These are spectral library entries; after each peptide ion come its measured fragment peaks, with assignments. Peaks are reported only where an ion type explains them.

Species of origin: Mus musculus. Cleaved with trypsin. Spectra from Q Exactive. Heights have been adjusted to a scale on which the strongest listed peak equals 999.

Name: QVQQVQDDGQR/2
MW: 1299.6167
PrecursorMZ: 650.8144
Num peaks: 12
175.1200 292 y1
200.1390 845 a2
228.1350 354 b2
339.1670 369 b3-NH3
356.1930 261 b3
360.1990 461 y3
528.2430 246 y9-H2O++
590.2520 400 y5
718.3070 999 y6
817.3700 307 y7
945.4350 477 y8
1073.5000 461 y9
Chance of being right: 99%